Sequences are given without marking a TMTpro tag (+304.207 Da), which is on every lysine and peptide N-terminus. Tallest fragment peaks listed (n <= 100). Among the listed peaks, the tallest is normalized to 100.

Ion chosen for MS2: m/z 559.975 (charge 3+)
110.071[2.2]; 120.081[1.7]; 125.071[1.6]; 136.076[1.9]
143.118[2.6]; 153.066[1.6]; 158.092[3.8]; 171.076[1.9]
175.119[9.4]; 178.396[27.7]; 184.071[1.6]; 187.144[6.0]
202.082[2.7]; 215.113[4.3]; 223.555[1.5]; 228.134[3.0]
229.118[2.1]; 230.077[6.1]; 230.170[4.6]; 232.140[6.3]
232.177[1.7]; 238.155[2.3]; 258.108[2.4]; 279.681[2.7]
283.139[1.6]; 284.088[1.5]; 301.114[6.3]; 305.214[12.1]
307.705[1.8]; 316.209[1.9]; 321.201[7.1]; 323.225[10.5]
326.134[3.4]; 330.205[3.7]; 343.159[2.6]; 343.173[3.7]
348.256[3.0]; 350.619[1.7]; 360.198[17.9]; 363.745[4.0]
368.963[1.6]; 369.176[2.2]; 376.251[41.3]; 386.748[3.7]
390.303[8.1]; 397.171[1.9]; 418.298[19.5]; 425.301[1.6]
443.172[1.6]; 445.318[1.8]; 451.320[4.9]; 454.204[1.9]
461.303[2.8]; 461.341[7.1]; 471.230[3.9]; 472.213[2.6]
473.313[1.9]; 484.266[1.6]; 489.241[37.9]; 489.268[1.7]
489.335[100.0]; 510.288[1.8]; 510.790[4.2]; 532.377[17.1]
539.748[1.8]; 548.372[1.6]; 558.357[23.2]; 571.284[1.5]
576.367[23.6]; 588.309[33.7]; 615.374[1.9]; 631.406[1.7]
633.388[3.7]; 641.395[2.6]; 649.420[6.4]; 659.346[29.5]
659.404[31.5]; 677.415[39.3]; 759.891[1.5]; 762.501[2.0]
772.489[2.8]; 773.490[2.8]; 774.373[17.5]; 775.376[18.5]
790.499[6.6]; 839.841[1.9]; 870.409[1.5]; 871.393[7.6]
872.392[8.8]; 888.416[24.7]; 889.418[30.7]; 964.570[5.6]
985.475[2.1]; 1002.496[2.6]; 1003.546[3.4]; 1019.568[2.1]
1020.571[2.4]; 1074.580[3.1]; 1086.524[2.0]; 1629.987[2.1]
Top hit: AISTLNDAVEQGR - almost certain, 99%
Modifications: only the fixed ones; Calculated mass: 1676.9018 Da; Cleavages seen: 12 of 12; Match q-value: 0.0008; Organism: Saccharomyces cerevisiae; Peptide ends: one end was not made by the enzyme; Order taken from the database: none
Explained peaks: 158.092 -> y1-NH3, 175.119 -> y1, 202.082 -> ND-CO internal, 215.113 -> y2-NH3, 228.134 -> LN internal, 229.118 -> VE internal, 230.077 -> ND internal, 232.140 -> y2, 258.108 -> EQ internal, 301.114 -> NDA internal, 305.214 -> tag ion, 343.159 -> LND internal, 343.173 -> y3-NH3, 348.256 -> a1, 360.198 -> y3, 376.251 -> b1, 461.341 -> a2, 471.230 -> y4-H2O, 472.213 -> y4-NH3, 489.241 -> y4, 489.335 -> b2, 548.372 -> a3, 558.357 -> b3-H2O, 571.284 -> y5-NH3, 576.367 -> b3, 588.309 -> y5, 649.420 -> a4, 659.346 -> y6, 659.404 -> b4-H2O, 677.415 -> b4, 762.501 -> a5, 772.489 -> b5-H2O, 774.373 -> y7, 790.499 -> b5, 870.409 -> y8-H2O, 871.393 -> y8-NH3, 888.416 -> y8, 1019.568 -> b7, 1020.571 -> b7 M+1

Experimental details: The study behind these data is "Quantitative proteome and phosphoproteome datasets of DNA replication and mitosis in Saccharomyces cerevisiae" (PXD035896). Taxon: Saccharomyces cerevisiae. The study profiles proteome and phosphoproteome changes during S-phase progression and mitotic arrest in budding yeast. Triplicate cultures were synchronized in G1 with alpha factor and released into fresh medium (harvested at 30 and 40 min, early and late S-phase) or into nocodazole (harvested at 90 min, mitotic arrest). Samples were multiplexed with TMT isobaric tags. Digest: trypsin. Peptides were fragmented with HCD.